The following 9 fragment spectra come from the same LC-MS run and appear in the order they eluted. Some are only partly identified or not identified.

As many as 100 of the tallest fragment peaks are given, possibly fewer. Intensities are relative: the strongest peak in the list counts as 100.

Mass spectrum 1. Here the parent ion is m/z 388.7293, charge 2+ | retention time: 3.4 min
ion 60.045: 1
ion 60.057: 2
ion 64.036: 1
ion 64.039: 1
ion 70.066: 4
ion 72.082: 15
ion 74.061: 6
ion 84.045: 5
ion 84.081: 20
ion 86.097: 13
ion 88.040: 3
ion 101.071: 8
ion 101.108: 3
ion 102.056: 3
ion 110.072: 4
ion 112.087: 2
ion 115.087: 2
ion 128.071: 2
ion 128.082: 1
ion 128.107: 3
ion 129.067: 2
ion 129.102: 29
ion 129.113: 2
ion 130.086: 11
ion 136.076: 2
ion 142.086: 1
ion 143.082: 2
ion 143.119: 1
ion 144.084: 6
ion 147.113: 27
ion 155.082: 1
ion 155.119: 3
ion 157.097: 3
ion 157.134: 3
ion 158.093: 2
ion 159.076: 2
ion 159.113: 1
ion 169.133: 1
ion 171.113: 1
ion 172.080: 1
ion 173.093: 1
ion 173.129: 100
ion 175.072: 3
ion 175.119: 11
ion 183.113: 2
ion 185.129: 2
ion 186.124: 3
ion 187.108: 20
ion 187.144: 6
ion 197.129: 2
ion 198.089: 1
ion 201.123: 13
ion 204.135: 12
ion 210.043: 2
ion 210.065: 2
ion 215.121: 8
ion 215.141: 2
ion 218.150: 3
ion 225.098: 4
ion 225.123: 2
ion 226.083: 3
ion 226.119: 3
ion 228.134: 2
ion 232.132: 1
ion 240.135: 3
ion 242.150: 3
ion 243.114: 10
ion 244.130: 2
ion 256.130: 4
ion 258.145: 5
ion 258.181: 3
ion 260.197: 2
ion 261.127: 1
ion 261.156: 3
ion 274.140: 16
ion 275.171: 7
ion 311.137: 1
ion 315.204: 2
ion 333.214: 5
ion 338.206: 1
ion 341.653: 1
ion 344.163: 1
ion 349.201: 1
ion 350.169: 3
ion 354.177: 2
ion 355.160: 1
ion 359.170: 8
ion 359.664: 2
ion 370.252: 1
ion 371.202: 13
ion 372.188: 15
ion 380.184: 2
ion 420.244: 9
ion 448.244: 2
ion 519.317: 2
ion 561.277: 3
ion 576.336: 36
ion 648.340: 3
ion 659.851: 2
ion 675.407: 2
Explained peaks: 60.045: immonium S, 72.082: immonium V, 74.061: a1+, 84.081: immonium K-NH3, 101.108: immonium K, 129.102: y1-H2O+, 130.086: y1-NH3+, 147.113: y1+, 157.097: internal VG, 159.113: internal VS-CO, 173.129: a2+, 183.113: b2-H2O+, 187.108: internal VS, 201.123: b2+, 226.119: internal GVS-H2O, 240.135: b3-H2O+, 244.130: internal GVS, 256.130: internal SK[Carboxymethyl]-H2O, 258.145: b3+, 274.140: internal SK[Carboxymethyl], 315.204: y2-H2O+, 333.214: y2+, 338.206: y6++, 420.244: y3+, 519.317: y4+, 576.336: y5+, 675.407: y6+
Potential peptides:
- TVGVSK[Carboxymethyl]K	75%
Neutral mass: 775.444 Da

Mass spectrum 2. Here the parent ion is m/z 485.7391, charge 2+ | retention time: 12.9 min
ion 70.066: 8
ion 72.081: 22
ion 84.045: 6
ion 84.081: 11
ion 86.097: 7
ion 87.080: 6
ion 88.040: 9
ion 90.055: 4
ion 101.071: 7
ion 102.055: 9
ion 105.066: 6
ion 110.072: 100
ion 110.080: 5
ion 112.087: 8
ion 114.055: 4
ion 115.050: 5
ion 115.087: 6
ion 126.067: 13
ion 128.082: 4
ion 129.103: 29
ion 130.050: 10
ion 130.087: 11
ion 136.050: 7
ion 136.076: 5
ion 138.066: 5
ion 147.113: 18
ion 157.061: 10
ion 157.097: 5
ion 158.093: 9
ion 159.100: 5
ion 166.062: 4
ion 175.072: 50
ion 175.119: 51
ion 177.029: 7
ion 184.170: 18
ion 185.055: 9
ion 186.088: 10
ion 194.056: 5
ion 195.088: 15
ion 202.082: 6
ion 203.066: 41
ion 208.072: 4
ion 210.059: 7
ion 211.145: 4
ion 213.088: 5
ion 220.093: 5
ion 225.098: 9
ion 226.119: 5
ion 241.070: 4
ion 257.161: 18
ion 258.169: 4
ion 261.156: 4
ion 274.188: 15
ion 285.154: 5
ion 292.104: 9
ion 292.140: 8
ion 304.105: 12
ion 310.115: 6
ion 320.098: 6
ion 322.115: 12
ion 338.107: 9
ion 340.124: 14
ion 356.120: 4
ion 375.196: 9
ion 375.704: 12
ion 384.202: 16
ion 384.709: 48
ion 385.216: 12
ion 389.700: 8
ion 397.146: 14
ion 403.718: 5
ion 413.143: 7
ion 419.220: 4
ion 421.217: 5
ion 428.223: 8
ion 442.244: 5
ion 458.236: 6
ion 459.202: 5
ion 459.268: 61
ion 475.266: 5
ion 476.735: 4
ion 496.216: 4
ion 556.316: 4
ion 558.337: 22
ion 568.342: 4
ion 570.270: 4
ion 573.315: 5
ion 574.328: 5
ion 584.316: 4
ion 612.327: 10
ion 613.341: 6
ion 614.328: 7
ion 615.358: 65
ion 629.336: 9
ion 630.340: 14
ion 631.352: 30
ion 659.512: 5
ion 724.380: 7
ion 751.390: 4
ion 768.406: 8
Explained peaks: 72.081: immonium V, 84.045: immonium Q-NH3, 88.040: a1+, 101.071: immonium Q, 110.072: immonium H, 112.087: immonium R-NH3, 129.103: internal GV-CO, 157.097: internal GV, 158.093: y1-NH3+, 175.072: a2+, 175.119: y1+, 185.055: b2-H2O+, 186.088: internal GQ, 203.066: b2+, 257.161: y2-NH3+, 274.188: y2+, 285.154: internal VGQ, 338.107: b3-H2O+, 356.120: b3+, 384.709: y7++, 385.216: y3-NH3+, 413.143: b4+, 419.220: y8-H2O++, 428.223: y8++, 442.244: y4-NH3+, 459.268: y4+, 476.735: precursor-H2O++, 558.337: y5+, 615.358: y6+, 751.390: y7-NH3+, 768.406: y7+
Potential peptides:
- DSH[Oxidation]GVGQVR	30%
Neutral mass: 969.464 Da

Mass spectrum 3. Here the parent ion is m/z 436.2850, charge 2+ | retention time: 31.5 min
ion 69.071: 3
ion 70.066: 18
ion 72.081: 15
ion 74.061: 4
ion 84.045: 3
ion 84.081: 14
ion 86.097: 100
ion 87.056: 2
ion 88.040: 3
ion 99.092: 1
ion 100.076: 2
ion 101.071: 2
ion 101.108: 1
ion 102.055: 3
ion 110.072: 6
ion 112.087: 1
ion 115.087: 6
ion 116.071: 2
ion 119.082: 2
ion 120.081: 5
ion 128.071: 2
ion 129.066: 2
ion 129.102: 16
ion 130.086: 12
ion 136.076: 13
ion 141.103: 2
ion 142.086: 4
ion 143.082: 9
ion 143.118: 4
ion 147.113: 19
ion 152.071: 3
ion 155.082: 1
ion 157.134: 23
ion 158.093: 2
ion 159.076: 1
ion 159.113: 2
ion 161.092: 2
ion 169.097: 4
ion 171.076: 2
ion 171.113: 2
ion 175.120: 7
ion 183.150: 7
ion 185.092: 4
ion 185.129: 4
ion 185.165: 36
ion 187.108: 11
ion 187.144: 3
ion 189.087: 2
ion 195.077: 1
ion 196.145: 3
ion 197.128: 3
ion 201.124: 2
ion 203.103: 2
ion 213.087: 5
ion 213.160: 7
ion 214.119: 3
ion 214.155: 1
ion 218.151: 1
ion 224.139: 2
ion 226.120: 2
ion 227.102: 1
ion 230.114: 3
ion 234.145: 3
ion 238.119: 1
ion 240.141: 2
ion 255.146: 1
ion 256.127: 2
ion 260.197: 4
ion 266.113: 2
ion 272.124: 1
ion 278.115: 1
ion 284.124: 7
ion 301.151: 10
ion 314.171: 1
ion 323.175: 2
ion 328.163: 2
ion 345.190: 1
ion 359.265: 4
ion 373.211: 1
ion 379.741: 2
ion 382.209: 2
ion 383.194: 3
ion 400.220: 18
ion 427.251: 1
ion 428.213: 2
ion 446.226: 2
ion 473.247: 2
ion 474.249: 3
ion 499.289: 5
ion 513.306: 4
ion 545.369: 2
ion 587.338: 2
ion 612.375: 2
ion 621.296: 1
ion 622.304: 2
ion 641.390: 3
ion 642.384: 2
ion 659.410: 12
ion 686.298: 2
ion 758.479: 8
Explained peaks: 72.081: immonium V, 84.081: immonium K-NH3, 86.097: immonium L/I, 87.056: immonium N, 101.108: immonium K, 129.102: y1-H2O+, 130.086: y1-NH3+, 147.113: y1+, 185.165: a2+, 213.160: b2+, 214.119: internal VN, 260.197: y2+, 301.151: internal NK[Carboxymethyl], 359.265: y3+, 379.741: y6++, 400.220: internal VNK[Carboxymethyl], 499.289: internal VNK[Carboxymethyl]V, 513.306: b4+, 545.369: y4+, 612.375: b5+, 642.384: y5-NH3+, 659.410: y5+, 758.479: y6+
Potential peptides:
- IVNK[Carboxymethyl]VIK	75%
Neutral mass: 870.555 Da

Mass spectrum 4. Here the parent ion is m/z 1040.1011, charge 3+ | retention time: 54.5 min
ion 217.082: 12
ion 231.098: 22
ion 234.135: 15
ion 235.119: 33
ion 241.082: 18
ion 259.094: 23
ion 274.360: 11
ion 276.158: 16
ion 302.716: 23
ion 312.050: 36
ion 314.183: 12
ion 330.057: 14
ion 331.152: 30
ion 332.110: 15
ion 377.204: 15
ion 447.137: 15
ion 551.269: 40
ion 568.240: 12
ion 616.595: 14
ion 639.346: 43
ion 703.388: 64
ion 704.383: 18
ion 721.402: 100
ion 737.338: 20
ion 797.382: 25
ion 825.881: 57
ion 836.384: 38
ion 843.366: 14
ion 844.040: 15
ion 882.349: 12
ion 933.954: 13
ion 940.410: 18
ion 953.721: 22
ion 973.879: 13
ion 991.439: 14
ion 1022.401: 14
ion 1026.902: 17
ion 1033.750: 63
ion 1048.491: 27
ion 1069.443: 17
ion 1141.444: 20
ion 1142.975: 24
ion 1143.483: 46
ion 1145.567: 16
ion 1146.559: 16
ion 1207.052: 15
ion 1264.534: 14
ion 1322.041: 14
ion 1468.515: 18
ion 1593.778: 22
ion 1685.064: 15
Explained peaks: 231.098: a2+, 241.082: b2-H2O+, 259.094: b2+, 276.158: y2+, 332.110: internal TDD, 377.204: y3+, 447.137: internal TDDD, 551.269: y5+, 737.338: y7+, 825.881: y15++, 836.384: y8+, 940.410: y17++, 1026.902: b17-NH3++, 1033.750: precursor-H2O+++, 1048.491: y10+, 1069.443: y19++, 1141.444: b19++, 1142.975: y20++, 1143.483: y20++ isotope, 1207.052: y21++, 1264.534: y22++, 1322.041: y23++
Potential peptides:
- EETDDDKFEENDERESTPDVADSSTEK with an M+1 precursor	99%
Molecular formula: C124H189N33O61
Calculated mass: 3116.2702 Da
Matched intensity: 45%
Species: Caenorhabditis elegans
Neutral mass: 3117.281 Da (M+1 peak)
Residues whose order the peaks leave open: T3-D4, N11-D12, E13-T17, P18-D19, A21-D22, E26-K27

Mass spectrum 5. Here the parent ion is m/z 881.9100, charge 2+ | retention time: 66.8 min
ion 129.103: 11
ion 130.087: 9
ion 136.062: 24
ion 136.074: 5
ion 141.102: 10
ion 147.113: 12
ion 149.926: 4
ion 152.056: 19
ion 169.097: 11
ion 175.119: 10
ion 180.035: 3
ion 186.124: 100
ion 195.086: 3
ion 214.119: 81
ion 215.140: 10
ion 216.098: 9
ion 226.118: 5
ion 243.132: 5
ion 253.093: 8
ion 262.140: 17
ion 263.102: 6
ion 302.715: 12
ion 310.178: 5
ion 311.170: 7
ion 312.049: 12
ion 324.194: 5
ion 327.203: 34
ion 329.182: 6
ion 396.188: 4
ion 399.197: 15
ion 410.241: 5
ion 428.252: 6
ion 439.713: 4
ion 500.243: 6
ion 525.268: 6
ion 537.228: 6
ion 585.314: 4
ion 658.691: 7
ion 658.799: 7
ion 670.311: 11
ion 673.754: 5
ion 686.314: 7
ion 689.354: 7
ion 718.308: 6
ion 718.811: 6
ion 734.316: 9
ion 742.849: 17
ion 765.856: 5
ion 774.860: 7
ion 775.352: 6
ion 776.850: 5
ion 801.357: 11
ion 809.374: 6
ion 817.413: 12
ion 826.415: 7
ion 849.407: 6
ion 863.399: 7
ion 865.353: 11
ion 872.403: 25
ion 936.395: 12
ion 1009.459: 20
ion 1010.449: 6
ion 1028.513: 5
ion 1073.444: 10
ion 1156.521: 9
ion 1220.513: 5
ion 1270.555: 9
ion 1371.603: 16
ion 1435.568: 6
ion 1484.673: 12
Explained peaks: 129.103: y1-H2O+, 130.087: y1-NH3+, 147.113: y1+, 186.124: a2+, 214.119: b2+, 215.140: internal LT, 216.098: internal TN, 253.093: internal HD, 262.140: y2+, 310.178: b3-NH3+, 311.170: internal LTN-H2O, 327.203: b3+, 329.182: internal LTN, 399.197: y3+, 410.241: b4-H2O+, 428.252: b4+, 500.243: y4+, 525.268: b5-NH3+, 537.228: y9++, 670.311: y6-CH4SO+, 689.354: b6+, 718.308: y12++, 718.811: y12++ isotope, 734.316: y6+, 742.849: y13-CH4SO++, 765.856: y13-H2O++, 774.860: y13++, 801.357: y7-CH4SO+, 826.415: b7+, 849.407: precursor-CH4SO++, 865.353: y7+, 872.403: precursor-H2O++, 936.395: y8+, 1028.513: b9+, 1073.444: y9+, 1156.521: y10-CH4SO+, 1220.513: y10+, 1270.555: y11-CH4SO+, 1371.603: y12-CH4SO+
Potential peptides:
- NVLTNFHAMSM[Oxidation]THDK with an M+1 precursor	95%
Molecular formula: C74H116N22O24S2
Calculated mass: 1760.7974 Da
Matched intensity: 68%
Species: Caenorhabditis elegans
Neutral mass: 1761.805 Da (M+1 peak)
Residues whose order the peaks leave open: N1-V2, S10-M11

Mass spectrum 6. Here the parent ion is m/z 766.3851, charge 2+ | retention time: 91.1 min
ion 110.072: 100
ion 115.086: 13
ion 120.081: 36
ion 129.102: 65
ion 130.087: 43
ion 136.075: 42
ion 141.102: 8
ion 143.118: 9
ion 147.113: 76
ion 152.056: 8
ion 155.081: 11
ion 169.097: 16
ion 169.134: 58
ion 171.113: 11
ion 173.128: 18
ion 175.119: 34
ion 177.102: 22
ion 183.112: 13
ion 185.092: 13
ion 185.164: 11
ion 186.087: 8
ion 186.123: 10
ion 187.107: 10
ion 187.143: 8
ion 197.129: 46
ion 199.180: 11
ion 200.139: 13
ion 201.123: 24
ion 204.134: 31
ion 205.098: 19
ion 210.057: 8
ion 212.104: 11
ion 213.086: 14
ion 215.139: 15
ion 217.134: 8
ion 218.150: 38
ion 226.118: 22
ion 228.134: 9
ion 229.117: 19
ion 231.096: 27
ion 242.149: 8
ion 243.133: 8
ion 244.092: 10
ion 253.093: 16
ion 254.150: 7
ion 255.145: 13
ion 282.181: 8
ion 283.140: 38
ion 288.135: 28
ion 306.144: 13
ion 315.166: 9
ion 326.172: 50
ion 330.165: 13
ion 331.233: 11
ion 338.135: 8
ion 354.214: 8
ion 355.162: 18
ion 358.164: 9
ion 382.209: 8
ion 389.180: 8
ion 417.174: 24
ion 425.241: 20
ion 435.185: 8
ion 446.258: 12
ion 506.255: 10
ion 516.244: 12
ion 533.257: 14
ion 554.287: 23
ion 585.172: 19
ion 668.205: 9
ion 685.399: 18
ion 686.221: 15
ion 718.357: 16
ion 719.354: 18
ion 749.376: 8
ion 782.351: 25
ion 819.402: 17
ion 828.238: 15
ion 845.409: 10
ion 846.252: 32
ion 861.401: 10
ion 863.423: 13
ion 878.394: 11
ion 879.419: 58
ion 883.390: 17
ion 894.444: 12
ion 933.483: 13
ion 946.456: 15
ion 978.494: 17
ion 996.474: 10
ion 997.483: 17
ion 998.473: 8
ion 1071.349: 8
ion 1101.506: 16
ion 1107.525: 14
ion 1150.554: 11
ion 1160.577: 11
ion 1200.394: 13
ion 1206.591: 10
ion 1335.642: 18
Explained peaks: 136.075: immonium Y, 169.134: a2+, 175.119: y1+, 197.129: b2+, 326.172: b3+, 358.164: internal EVE, 425.241: b4+, 554.287: b5+, 861.401: y7-H2O+, 879.419: y7+, 978.494: y8+, 1107.525: y9+, 1206.591: y10+, 1335.642: y11+
Potential peptides:
- PVEVEVP[Oxidation]PTTYER	40%
- PVEVEVPP[Oxidation]TTYER	30%
Positional isomers that this scan does not fully resolve.
Neutral mass: 1530.756 Da

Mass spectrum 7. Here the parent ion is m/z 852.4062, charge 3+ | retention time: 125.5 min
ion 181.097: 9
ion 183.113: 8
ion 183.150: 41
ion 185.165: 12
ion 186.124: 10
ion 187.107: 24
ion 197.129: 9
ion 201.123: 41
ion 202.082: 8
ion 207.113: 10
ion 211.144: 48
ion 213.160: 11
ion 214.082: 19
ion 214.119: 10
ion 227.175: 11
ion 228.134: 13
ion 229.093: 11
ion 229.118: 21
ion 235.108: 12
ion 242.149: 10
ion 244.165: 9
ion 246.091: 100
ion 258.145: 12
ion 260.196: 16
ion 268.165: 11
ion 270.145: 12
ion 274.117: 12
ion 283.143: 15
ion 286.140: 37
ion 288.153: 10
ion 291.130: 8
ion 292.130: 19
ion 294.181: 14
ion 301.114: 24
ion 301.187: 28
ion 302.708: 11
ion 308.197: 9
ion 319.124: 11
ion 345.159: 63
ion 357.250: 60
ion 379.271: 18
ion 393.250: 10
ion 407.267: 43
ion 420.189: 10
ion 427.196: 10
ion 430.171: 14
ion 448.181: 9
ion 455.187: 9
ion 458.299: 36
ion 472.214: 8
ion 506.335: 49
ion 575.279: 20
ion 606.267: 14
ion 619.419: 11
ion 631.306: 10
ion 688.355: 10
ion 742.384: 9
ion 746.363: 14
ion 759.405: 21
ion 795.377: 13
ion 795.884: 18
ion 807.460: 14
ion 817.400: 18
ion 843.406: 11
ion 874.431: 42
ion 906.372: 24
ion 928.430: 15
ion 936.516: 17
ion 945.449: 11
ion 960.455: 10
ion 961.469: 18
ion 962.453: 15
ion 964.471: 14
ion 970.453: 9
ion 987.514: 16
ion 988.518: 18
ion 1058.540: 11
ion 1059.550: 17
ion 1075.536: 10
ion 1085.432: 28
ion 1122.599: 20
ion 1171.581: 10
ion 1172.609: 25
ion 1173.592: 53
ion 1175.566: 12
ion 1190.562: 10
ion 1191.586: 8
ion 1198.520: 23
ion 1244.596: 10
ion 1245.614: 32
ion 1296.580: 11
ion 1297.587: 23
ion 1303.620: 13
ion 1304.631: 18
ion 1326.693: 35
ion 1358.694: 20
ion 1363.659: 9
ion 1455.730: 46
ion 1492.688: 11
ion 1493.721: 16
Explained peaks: 214.082: b3-H2O+, 260.196: y2+, 291.130: a4+, 301.114: b4-H2O+, 319.124: b4+, 357.250: y3+, 448.181: b5-H2O+, 458.299: y4+, 807.460: y7+, 936.516: y8+, 1122.599: y9+, 1326.693: y11+, 1455.730: y12+
Potential peptides:
- SSGSFYGSNNVEGFK[Carboxymethyl]ESYVTPLK	40%
Neutral mass: 2554.197 Da

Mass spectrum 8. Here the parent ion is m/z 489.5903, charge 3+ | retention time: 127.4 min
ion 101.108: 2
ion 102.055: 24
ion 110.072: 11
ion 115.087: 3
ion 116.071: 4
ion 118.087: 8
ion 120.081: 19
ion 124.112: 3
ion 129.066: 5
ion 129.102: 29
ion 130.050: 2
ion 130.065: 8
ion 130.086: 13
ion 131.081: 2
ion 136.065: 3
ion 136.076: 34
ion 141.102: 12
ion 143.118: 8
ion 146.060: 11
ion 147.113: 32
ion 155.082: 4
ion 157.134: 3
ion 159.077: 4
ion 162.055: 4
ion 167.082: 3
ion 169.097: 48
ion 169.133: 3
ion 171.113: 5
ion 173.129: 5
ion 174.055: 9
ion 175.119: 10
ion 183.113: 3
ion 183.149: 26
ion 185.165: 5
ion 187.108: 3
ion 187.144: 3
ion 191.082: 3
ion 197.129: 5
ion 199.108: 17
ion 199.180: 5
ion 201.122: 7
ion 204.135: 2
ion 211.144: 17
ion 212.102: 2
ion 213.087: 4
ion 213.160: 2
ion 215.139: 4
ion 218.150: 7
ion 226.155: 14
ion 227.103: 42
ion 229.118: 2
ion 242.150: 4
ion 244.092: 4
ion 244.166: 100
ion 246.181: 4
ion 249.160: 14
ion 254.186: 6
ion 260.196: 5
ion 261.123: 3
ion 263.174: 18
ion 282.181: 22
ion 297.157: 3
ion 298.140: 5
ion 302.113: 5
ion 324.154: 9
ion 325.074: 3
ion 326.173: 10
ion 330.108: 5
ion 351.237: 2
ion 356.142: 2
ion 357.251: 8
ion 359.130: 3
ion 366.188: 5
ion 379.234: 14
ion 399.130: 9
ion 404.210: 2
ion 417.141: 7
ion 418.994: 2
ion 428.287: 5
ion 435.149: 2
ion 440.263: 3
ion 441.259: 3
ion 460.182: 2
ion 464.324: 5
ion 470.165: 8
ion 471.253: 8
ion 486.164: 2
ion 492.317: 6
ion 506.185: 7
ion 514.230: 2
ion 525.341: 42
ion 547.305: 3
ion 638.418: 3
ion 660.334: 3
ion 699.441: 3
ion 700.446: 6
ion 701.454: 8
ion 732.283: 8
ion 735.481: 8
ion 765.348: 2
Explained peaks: 101.108: immonium K, 102.055: a1+, 129.102: y1-H2O+, 130.086: y1-NH3+, 147.113: y1+, 226.155: y2-H2O+, 244.166: y2+, 263.174: y5++, 282.181: internal LPA, 298.140: internal APE, 324.154: internal PEP, 330.108: b2-H2O+, 357.251: y3+, 379.234: internal PLPA, 417.141: b3-H2O+, 428.287: y4+, 435.149: b3+, 492.317: internal PLPAI, 506.185: b4+, 525.341: y5+, 638.418: y6+, 732.283: b6+, 735.481: y7+
Potential peptides:
- EW[Dioxidation]SAPEPLPAIPK	90%
Molecular formula: C68H103N15O21
Calculated mass: 1465.7453 Da
Matched intensity: 42%
Species: Caenorhabditis elegans
Neutral mass: 1465.749 Da
Residues whose order the peaks leave open: E1-S3, P5-E6

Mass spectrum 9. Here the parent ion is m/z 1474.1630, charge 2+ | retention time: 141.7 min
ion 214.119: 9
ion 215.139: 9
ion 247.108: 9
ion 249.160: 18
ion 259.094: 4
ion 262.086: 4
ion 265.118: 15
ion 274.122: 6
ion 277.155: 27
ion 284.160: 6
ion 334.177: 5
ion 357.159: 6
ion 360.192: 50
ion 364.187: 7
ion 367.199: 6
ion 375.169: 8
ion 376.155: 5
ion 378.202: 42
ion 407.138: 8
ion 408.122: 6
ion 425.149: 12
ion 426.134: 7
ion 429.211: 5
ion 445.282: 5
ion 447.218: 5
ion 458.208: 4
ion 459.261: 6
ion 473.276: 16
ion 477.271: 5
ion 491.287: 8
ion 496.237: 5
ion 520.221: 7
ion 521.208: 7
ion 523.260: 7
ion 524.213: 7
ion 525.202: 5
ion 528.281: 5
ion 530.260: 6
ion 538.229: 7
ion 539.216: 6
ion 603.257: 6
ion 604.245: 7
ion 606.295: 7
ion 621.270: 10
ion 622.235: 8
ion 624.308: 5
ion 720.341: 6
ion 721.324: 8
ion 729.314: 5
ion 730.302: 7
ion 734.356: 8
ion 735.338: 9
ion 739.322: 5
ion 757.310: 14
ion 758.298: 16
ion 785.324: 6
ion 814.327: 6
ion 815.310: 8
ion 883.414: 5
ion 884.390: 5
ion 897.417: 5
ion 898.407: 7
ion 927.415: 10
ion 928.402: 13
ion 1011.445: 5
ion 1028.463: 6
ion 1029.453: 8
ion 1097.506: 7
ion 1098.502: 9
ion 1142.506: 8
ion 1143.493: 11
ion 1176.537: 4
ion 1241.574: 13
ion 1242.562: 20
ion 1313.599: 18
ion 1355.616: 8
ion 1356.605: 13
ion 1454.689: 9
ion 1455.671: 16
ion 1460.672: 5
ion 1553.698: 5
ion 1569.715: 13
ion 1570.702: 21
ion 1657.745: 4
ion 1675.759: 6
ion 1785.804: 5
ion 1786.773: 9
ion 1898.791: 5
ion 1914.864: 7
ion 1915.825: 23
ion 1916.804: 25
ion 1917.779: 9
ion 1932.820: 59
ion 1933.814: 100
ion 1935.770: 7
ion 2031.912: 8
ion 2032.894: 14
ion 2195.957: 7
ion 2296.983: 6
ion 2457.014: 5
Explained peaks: 249.160: a2+, 259.094: y2-H2O+, 277.155: b2+, 357.159: internal VPC[Carbamidomethyl], 360.192: b3-H2O+, 364.187: internal TYV, 375.169: internal TLC[Carbamidomethyl], 378.202: b3+, 407.138: internal C[Carbamidomethyl]TY-H2O, 425.149: internal C[Carbamidomethyl]TY, 429.211: internal TNVN, 458.208: internal VPC[Carbamidomethyl]T, 473.276: b4-H2O+, 491.287: b4+, 520.221: internal YVPC[Carbamidomethyl], 538.229: internal YTLC[Carbamidomethyl], 734.356: b6-H2O+, 758.298: internal PC[Carbamidomethyl]TN[Deamidated]FH, 897.417: b7-H2O+, 1176.537: y11+, 1313.599: y12+, 1460.672: y13+, 1915.825: y17-H2O+, 1916.804: y17-NH3+, 1933.814: y17+, 2032.894: y18+, 2195.957: y19+, 2296.983: y20+, 2457.014: y21+
Potential peptides:
- LYTLC[Carbamidomethyl]TYVPC[Carbamidomethyl]TN[Deamidated]FHGLTNVNVDSEE	50%
Neutral mass: 2946.311 Da

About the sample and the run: Species listed for the study: Caenorhabditis elegans and Homo sapiens. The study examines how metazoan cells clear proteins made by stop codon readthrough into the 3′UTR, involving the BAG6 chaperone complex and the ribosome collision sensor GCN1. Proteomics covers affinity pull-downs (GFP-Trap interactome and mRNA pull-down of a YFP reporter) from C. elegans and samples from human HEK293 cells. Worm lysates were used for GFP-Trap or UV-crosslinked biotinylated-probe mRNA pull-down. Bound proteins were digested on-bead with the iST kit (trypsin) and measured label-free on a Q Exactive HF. Protein digestion was performed with trypsin. Fragmentation: HCD; instrument: Q Exactive HF.